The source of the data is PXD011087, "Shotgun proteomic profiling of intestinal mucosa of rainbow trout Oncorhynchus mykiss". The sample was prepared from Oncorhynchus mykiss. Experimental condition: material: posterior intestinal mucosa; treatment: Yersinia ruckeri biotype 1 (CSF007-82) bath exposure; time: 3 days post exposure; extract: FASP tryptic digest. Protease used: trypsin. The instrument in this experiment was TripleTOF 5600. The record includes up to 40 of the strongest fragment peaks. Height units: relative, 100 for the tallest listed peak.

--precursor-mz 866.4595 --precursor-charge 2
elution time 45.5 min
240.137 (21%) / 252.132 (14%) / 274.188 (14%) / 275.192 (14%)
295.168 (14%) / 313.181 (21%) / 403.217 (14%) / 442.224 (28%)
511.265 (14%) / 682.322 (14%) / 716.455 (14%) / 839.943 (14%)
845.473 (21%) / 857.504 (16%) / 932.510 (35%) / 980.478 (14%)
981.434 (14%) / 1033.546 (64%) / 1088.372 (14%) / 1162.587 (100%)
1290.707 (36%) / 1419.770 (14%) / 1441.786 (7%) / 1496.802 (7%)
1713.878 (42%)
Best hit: QALEKETSELTVEVR - 99%
Modified residues: none
Elemental formula: C73H126N20O28
Precursor error: -0.3 ppm
Share of listed intensity explained: 55%
Precursor neutral mass: 1730.904 Da
Fragment matches: 274.188 y2; 313.181 b3; 442.224 b4; 845.473 y7; 932.510 y8; 1033.546 y9; 1162.587 y10; 1290.707 y11